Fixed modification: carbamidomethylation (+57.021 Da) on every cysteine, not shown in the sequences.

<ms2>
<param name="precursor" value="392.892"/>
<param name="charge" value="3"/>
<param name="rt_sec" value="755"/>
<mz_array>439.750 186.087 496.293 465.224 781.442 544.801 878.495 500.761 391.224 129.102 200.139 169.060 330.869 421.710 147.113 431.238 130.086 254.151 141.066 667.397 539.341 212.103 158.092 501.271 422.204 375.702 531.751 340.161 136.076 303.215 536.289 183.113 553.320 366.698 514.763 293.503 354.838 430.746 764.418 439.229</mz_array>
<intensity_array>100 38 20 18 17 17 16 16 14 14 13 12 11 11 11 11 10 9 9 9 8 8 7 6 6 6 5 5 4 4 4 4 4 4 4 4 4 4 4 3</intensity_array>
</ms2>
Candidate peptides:
1) ANLPNQVHRK: 0.99
Modified residues: none
Bonds covered: 8 of 9
Taxon: Homo sapiens
Neutral mass: 1175.654 Da
Peak annotations: 147.113 y1, 303.215 y2, 539.341 y4, 667.397 y5, 781.442 y6, 391.224 y6 2+, 878.495 y7, 439.750 y7 2+, 293.503 y7 3+, 496.293 y8 2+, 553.320 y9 2+, 186.087 b2, 129.102 y1-H2O, 130.086 y1-NH3, 764.418 y6-NH3, 431.238 y7-NH3 2+, 544.801 y9-NH3 2+, 169.060 b2-NH3, 158.092 a2, 212.103 internal-PN, 340.161 internal-PNQ, 439.229 internal-NLPN

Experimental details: The analysed material came from Homo sapiens. Frag. method: HCD.